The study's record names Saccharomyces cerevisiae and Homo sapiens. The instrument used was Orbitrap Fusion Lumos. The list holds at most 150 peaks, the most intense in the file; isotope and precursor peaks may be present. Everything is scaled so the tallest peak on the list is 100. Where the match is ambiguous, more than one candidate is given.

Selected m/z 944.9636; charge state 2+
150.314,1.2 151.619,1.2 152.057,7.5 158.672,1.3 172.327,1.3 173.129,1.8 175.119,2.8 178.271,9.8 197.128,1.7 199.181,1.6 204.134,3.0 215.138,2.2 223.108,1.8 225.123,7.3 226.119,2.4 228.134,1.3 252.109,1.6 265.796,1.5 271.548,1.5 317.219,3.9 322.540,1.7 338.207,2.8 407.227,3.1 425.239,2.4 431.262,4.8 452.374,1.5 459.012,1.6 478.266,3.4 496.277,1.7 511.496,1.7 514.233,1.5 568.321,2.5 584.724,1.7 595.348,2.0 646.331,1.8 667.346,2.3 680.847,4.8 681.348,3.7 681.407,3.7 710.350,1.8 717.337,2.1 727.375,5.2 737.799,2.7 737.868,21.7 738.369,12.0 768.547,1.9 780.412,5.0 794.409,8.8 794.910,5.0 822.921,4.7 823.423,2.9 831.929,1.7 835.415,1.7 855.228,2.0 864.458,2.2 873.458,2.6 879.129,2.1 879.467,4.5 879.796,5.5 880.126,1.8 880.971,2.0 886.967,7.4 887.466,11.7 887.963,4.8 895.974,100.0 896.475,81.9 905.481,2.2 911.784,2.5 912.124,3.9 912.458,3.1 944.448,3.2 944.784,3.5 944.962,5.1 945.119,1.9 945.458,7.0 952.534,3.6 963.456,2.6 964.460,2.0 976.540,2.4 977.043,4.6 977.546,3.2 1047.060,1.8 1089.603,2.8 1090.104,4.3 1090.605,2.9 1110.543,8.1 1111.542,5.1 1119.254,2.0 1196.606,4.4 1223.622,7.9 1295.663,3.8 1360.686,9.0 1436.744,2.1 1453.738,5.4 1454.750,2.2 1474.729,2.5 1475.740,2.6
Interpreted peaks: 204.13 = y2, 317.22 = y3, 431.26 = y4, 568.32 = y5, 681.41 = y6, 952.53 = y8, 1196.61 = y10, 1295.66 = y11, 1453.74 = y13, 727.38 = y13 2+, 225.12 = b2-H3PO4, 338.21 = b3-H3PO4, 425.24 = b4-H3PO4, 496.28 = b5-H3PO4, 595.35 = b6-H3PO4, 1110.54 = b10-H3PO4, 1223.62 = b11-H3PO4, 1360.69 = b12-H3PO4, 680.85 = b12-H3PO4 2+, 1474.73 = b13-H3PO4, 737.87 = b13-H3PO4 2+, 794.41 = b14-H3PO4 2+, 822.92 = b15-H3PO4 2+, 895.97 = precursor-H3PO4 2+, 944.96 = precursor 2+, 228.13 = int NI, 252.11 = int HN, 681.35 = b12-H3PO4 2+ M+1, 738.37 = b13-H3PO4 2+ M+1, 794.91 = b14-H3PO4 2+ M+1, 823.42 = b15-H3PO4 2+ M+1, 896.48 = precursor-H3PO4 2+ M+1, 945.46 = precursor 2+ M+1, 1111.54 = b10-H3PO4 M+1, 1454.75 = y13 M+1, 1475.74 = b13-H3PO4 M+1
Match: [+42.0106]-S[+79.9663]LISAVEDRDIHNIGK
Match probability: 0.99
Lower-ranked matches: -
Modified residues: acetylation on the N-terminus and phosphorylation on S1
Elemental formula: C77H130N23O30P
Error: +1.8 ppm
Bonds covered: 9 of 15
Stretches of unproven order: S1-I3, S4-A5, E7-D8, R9-D10, G15-K16